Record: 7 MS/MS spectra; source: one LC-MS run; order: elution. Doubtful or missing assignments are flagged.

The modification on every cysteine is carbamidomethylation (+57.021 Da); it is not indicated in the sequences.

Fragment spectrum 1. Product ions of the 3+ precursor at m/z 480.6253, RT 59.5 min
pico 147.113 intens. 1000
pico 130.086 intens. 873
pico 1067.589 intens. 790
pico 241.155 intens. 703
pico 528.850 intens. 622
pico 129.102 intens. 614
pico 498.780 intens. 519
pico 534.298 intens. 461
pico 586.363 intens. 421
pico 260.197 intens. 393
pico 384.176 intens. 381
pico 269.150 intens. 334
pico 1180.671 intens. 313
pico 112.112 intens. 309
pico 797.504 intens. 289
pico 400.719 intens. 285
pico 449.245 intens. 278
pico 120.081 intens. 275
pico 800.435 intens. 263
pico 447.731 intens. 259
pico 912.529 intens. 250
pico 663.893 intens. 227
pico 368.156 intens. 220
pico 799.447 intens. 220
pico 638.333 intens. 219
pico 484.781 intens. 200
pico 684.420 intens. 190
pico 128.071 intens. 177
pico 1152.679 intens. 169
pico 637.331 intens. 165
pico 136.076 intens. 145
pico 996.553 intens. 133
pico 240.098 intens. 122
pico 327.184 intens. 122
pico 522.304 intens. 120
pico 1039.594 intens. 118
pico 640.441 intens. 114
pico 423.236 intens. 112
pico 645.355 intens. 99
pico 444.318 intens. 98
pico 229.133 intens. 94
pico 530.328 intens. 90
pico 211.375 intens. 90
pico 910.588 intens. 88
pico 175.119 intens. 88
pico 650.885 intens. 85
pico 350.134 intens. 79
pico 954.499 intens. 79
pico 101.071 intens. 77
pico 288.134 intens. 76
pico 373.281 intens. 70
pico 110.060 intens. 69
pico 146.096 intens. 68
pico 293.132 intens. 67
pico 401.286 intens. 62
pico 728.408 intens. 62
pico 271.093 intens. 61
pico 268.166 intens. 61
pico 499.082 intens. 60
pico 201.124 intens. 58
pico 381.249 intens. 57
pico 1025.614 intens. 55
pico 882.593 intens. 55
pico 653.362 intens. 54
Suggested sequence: [Delta:H(2)C(2)]-LEDIRFPVALIK
ID confidence: leaning
Could also be: none
Ions assigned:
y1 147.113
y1-NH3 130.086
b9 1067.589
a2 241.155
y9++ 528.850
y1-H2O 129.102
b8++ 498.780
b9++ 534.298
y10++ 586.363
y2 260.197
b3 384.176
b2 269.150
b10 1180.671
a1 112.112
b6++ 400.719
b7++ 449.245
F immonium 120.081
b6 800.435
a10 1152.679
b8 996.553
b5++ 327.184
a9 1039.594
y6 640.441
y4 444.318
y11++ 650.885
y3 373.281
PVA internal 268.166
PVAL internal 381.249
b5 653.362

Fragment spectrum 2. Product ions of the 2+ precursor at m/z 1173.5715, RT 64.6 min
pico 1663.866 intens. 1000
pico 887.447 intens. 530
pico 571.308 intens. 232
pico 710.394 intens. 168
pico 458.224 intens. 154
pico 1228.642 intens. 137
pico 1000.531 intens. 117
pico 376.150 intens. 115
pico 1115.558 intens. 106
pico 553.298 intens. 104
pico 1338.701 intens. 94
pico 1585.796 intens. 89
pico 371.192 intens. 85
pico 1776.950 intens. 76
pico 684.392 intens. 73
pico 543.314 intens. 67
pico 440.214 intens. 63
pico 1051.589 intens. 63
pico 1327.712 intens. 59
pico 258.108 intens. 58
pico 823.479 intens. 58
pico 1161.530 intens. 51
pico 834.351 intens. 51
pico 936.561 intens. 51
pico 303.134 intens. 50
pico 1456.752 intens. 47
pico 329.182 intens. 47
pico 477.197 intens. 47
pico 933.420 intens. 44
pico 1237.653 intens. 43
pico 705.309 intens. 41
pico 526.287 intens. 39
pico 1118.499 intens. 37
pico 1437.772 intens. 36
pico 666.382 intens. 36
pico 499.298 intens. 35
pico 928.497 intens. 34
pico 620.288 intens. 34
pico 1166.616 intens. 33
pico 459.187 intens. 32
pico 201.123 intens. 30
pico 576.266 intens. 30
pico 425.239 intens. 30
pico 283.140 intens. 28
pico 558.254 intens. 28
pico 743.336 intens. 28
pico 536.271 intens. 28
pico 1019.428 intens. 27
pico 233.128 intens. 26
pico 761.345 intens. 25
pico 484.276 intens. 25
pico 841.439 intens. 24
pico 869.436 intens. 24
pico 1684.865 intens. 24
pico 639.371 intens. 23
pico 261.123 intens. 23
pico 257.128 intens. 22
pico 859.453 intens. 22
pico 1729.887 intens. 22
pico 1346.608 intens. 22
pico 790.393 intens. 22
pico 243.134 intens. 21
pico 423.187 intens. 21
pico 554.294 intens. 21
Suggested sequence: NAPYDTVEEVLDIPGLS[Formyl]ETQK
ID confidence: tentative
Could also be: NAPYDTVEEVLDIPGLSET[Formyl]QK (doubtful)
Protein: Photosystem II extrinsic protein U (psbU, Q55332)
Ions assigned, taking the likeliest candidate:
y8 887.447
y11 1228.642
y9 1000.531
PYD internal 376.150
y10 1115.558
y14 1585.796
y12 1327.712
y13 1456.752
PYDT internal 477.197
PYDTVE internal 705.309
b10 1118.499
y5 620.288
PYDTV internal 576.266
b3 283.140
b7-H2O 743.336
b9 1019.428
b7 761.345
y8-H2O 869.436
y15 1684.865
b12 1346.608
y7 790.393

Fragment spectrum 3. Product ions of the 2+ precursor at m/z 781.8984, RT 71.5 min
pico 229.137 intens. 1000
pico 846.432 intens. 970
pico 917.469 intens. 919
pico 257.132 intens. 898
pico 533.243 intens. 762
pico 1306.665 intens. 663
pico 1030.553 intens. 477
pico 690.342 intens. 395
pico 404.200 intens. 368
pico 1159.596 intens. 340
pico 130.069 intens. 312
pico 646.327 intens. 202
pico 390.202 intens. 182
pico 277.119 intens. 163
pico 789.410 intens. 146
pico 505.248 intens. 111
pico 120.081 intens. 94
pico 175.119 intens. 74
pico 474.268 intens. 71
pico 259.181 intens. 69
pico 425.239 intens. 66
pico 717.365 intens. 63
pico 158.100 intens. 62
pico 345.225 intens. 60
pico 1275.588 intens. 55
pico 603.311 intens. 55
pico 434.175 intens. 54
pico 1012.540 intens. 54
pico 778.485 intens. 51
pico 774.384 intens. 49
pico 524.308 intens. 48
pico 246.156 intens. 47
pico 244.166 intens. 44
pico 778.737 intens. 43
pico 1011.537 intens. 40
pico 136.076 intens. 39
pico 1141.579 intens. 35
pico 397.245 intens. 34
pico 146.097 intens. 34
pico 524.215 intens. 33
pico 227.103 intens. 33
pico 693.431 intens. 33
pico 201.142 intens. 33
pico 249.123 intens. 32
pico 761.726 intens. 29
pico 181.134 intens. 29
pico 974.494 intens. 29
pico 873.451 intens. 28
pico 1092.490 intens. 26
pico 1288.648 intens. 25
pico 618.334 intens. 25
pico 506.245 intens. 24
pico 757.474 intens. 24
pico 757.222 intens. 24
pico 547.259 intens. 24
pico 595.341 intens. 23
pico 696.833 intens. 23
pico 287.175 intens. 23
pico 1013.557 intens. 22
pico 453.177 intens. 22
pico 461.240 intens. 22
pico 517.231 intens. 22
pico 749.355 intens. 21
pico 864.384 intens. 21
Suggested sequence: [Delta:H(2)C(2)]-VMFELAGVSEEVAR
ID confidence: fairly confident
Could also be: none
Modifications: an acetaldehyde adduct on the N-terminus; Theoretical neutral mass: 1561.7810 Da; Backbone bonds with an ion: 12 of 13; Protein: Large ribosomal subunit protein uL16 (rplP, P73313)
Ions assigned:
a2 229.137
y8 846.432
y9 917.469
b2 257.132
b4 533.243
y12 1306.665
y10 1030.553
y6 690.342
b3 404.200
y11 1159.596
b5 646.327
FEL internal 390.202
FE internal 277.119
y7 789.410
a4 505.248
F immonium 120.081
y1 175.119
y4 474.268
b6 717.365
y3 345.225
y5 603.311
y10-H2O 1012.540
b7 774.384
y2 246.156
y11-H2O 1141.579
FE-CO internal 249.123
b8 873.451
y12-H2O 1288.648
a5 618.334
FELA internal 461.240

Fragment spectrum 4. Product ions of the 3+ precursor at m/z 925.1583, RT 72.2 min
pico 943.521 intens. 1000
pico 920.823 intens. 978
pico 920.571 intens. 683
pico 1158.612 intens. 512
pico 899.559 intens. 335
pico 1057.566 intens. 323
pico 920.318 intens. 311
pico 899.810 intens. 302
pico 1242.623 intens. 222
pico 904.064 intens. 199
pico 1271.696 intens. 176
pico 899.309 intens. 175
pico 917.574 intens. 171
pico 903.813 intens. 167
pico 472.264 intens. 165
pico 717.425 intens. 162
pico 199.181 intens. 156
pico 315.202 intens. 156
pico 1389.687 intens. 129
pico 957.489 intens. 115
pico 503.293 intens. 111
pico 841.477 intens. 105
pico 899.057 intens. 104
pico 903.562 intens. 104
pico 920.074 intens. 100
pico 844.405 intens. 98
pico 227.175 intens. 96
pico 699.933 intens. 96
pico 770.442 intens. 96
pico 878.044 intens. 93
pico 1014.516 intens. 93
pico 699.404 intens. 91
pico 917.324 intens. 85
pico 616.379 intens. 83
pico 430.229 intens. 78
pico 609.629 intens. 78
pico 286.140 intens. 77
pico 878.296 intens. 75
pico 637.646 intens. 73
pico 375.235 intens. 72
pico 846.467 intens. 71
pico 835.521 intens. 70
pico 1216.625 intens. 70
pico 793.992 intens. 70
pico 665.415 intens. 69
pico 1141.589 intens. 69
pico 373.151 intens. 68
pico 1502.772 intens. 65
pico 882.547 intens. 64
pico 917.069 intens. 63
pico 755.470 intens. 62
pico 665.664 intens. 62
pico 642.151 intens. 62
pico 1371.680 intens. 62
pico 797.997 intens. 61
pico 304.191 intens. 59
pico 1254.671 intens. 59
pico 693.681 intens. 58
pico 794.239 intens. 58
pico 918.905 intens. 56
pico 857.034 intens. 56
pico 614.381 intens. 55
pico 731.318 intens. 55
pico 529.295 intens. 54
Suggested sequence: ILDN[Deamidated]SATQLGLDFLITNPETLQTVR
ID confidence: leaning
Could also be: ILDNSATQ[Deamidated]LGLDFLITNPETLQTVR (doubtful)
Protein: General secretion pathway protein E (gspE, Q55155)
Ions assigned, taking the likeliest candidate:
y8 943.521
y10 1158.612
y9 1057.566
b12 1242.623
y11 1271.696
y8++ 472.264
y6 717.425
a2 199.181
b13 1389.687
b9 957.489
y4 503.293
b8 844.405
b2 227.175
b10 1014.516
y5 616.379
GLD internal 286.140
y3 375.235
y7 846.467
y10-NH3 1141.589
b14 1502.772
b13-H2O 1371.680
y11-NH3 1254.671

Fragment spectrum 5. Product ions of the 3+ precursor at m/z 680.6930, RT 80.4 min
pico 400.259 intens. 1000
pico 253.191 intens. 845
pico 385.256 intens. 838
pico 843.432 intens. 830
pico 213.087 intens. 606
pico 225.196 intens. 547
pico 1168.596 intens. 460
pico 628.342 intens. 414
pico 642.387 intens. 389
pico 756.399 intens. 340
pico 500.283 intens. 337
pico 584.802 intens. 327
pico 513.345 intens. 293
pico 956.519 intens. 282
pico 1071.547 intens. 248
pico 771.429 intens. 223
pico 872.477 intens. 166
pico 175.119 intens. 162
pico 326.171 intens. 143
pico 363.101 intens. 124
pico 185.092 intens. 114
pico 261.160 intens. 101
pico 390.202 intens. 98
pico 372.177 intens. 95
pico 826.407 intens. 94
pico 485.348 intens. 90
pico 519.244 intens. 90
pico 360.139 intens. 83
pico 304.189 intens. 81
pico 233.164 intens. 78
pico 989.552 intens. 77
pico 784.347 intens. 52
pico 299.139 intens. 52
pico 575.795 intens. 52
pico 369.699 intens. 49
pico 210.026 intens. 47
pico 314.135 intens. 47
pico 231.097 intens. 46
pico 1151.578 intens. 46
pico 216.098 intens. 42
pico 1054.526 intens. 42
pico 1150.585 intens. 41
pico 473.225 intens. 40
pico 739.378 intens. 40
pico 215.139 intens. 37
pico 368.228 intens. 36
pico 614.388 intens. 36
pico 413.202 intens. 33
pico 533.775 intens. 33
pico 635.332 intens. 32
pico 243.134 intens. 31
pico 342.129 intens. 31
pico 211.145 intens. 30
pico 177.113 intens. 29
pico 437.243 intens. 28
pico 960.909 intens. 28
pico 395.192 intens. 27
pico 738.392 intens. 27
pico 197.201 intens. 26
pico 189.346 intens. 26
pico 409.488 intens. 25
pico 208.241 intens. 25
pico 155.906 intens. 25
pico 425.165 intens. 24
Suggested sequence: [Delta:H(2)C(2)]-ILFLEETPDLSQQDPIR
ID confidence: fairly confident
Could also be: none
Modifications: an acetaldehyde adduct on the N-terminus; Theoretical neutral mass: 2039.0575 Da; Backbone bonds with an ion: 14 of 16; Protein: Bacterial ferritin (bfrA, P24602)
Ions assigned:
b3 400.259
b2 253.191
y3 385.256
y7 843.432
PD internal 213.087
a2 225.196
y10 1168.596
y5 628.342
b5 642.387
y6 756.399
y4 500.283
y10++ 584.802
b4 513.345
y8 956.519
y9 1071.547
b6 771.429
b7 872.477
y1 175.119
PDL internal 326.171
PD-CO internal 185.092
LF internal 261.160
FLE internal 390.202
LEE internal 372.177
y7-NH3 826.407
a4 485.348
FLEE internal 519.244
EET internal 360.139
LF-CO internal 233.164
y10-H2O++ 575.795
y6-H2O++ 369.699
TPD internal 314.135
ET internal 231.097
y10-NH3 1151.578
SQ internal 216.098
y9-NH3 1054.526
y10-H2O 1150.585
LEET internal 473.225
y6-NH3 739.378
LE-CO internal 215.139
y3-NH3 368.228
a5 614.388
PDLS internal 413.202
y11++ 635.332
LE internal 243.134
EET-H2O internal 342.129
PI internal 211.145
y6-H2O 738.392

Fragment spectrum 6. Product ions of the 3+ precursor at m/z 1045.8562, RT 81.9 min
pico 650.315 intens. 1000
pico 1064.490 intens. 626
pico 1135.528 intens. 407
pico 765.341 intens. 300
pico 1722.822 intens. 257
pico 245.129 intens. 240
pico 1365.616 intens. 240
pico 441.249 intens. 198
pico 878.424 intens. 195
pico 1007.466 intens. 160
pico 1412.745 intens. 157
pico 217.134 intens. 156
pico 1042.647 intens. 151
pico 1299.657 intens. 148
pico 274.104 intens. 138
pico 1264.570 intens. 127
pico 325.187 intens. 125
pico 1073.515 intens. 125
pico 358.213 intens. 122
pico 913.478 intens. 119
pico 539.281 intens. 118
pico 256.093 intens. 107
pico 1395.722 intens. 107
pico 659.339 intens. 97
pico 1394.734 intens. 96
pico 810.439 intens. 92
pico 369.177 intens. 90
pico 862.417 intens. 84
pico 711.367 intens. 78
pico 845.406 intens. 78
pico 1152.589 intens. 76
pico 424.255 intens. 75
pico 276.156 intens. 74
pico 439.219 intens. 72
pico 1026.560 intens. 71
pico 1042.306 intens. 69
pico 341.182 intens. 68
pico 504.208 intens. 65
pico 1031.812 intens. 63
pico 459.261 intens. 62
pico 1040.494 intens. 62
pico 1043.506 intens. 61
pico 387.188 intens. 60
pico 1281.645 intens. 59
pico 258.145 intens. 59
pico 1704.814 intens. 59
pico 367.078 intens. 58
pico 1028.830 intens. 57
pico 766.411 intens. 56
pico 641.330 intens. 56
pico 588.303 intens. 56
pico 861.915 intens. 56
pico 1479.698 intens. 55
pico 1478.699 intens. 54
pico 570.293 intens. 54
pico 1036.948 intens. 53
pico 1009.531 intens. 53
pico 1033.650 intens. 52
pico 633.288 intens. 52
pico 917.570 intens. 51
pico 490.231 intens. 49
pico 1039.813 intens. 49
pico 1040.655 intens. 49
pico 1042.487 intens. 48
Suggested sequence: ADSLPNLVDLNFLPFLTEAGEIDPNYEK at M+1
ID confidence: confident
Could also be: none
Modifications: none; Theoretical neutral mass: 3133.5496 Da; Backbone bonds with an ion: 18 of 27; Protein: Slr1035 protein (slr1035, P73146)
Ions assigned:
y5 650.315
y9 1064.490
y10 1135.528
y6 765.341
y15 1722.822
PF internal 245.129
y12 1365.616
y7 878.424
y8 1007.466
b13 1412.745
PF-CO internal 217.134
b12 1299.657
b3 274.104
y11 1264.570
LPN internal 325.187
FLP internal 358.213
PNLVD internal 539.281
b3-H2O 256.093
b13-NH3 1395.722
PFLTEA internal 659.339
b13-H2O 1394.734
b8 810.439
b4-H2O 369.177
y15++ 13C 862.417
b7 711.367
b11 1152.589
PNLV internal 424.255
y2 276.156
y3 439.219
PNYE internal 504.208
PFLT internal 459.261
y18-NH3++ 1040.494
b4 387.188
b12-H2O 1281.645
y2-H2O 258.145
y15-H2O 1704.814
PFLTE internal 588.303
y15++ 861.915
y13 13C 1479.698
y13 1478.699
y5-NH3 633.288
DLNF internal 490.231

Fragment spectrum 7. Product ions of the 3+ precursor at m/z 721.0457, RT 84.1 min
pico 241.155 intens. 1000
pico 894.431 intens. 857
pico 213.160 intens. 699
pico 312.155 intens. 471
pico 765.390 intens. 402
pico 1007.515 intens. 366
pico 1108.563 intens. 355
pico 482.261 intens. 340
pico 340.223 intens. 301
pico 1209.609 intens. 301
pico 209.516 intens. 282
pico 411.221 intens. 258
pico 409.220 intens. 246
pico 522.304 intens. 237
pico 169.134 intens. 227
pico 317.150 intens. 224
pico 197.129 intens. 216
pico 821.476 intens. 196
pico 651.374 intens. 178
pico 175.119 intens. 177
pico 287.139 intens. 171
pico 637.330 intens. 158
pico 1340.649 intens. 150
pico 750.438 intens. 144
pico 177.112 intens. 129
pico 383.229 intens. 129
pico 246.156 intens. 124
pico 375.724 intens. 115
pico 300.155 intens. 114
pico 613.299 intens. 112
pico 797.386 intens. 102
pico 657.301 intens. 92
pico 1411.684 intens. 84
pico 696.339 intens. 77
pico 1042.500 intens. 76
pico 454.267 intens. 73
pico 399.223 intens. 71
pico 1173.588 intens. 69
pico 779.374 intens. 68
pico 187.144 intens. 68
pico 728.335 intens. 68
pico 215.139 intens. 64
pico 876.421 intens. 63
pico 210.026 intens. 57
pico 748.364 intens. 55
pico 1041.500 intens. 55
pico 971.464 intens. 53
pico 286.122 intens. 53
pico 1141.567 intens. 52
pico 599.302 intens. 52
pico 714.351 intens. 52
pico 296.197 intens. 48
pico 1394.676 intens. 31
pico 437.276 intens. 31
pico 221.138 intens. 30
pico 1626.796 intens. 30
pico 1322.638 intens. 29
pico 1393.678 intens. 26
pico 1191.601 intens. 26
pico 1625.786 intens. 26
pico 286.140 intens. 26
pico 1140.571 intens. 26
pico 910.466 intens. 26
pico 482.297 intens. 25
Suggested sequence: [Delta:H(2)C(2)]-TLVPVDVAMTTLEQDIYAR
ID confidence: leaning
Could also be: none
Ions assigned:
b2 241.155
y7 894.431
a2 213.160
PVD internal 312.155
y6 765.390
y8 1007.515
y9 1108.563
PVDVA internal 482.261
b3 340.223
y10 1209.609
VPVD internal 411.221
y3 409.220
y4 522.304
VP-CO internal 169.134
VP internal 197.129
b8 821.476
b6 651.374
y1 175.119
y5 637.330
y11 1340.649
b7 750.438
y2 246.156
PVDVAM internal 613.299
y12 1411.684
TL-CO internal 187.144
TL internal 215.139
y7-H2O 876.421
y6-NH3 748.364
VPV internal 296.197
y12-H2O 13C 1394.676
b4 437.276
y14 13C 1626.796
y11-H2O 1322.638
y12-H2O 1393.678
y10-H2O 1191.601
y14 1625.786
DVA internal 286.140

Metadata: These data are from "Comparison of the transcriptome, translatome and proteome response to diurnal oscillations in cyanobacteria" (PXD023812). Species of origin: Synechocystis sp. PCC 6803 substr. GT-I. Sample conditions: strain: PCC 6803 substrain GT-I; material: cells; medium: BG-11; setting: turbidostat photobioreactor, artificial day-night light regime, 7% CO2. Peptides were generated by digestion with trypsin. Mass spectrometer Q Exactive HF, fragmentation HCD.